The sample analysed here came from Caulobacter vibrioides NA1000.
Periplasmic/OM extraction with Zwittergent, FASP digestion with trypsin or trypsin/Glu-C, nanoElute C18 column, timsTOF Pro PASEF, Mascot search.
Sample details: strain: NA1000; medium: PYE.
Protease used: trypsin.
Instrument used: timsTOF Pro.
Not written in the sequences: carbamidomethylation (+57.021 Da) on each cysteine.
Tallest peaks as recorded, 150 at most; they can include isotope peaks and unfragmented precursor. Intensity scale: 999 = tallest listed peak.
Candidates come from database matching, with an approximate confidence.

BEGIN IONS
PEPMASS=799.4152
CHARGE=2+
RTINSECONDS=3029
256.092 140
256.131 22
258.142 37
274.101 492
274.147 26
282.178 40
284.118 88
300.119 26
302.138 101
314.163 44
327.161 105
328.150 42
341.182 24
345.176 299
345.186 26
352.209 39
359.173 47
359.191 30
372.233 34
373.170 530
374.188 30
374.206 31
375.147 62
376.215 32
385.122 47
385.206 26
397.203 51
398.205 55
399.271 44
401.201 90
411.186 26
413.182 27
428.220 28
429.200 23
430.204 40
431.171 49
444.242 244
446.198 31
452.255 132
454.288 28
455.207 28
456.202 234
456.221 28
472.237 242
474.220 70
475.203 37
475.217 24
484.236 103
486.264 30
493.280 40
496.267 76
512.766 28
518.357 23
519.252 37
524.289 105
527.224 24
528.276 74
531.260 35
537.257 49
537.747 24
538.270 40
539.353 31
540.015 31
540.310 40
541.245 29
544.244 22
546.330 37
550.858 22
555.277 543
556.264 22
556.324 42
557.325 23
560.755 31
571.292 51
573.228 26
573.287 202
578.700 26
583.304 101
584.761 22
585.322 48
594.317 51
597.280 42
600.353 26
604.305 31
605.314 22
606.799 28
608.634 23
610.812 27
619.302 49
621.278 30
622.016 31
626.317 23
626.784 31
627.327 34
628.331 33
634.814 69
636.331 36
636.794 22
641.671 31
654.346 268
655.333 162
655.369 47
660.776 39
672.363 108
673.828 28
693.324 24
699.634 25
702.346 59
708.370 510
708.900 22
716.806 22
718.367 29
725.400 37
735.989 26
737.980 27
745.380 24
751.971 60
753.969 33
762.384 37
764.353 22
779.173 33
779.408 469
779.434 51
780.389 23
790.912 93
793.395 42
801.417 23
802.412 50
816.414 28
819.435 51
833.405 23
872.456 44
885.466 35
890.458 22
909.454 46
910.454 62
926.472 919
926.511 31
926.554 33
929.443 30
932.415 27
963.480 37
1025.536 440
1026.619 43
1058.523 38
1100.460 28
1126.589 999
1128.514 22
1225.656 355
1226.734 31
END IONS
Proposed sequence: ASDVVTVFANAATGFK
Probability: 99%
Modified residues: none | Share of listed intensity explained: 60% | Cleavages seen: 9 of 15 | From protein: TonB-dependent outer membrane channel HutA (hutA, A0A0H3CA06) | Location: 479-494 | Species: Caulobacter vibrioides | Cleavage: one end was not made by the enzyme
Labelled peaks: 256.092 b3-H2O | 274.101 b3 | 345.176 a4 | 373.170 b4 | 401.201 int(SDVV) | 444.242 a5 | 452.255 y4 | 472.237 b5 | 555.277 b6-H2O | 573.287 b6 | 594.317 y6 | 654.346 b7-H2O | 672.363 b7 | 708.370 y7 | 762.384 y8-NH3 | 779.408 y8 | 790.912 p-NH3(2+) | 801.417 b8-H2O | 819.435 b8 | 872.456 b9-H2O | 890.458 b9 | 909.454 y9-NH3 | 926.472 y9 | 1025.536 y10 | 1058.523 b11-NH3 | 1126.589 y11 | 1225.656 y12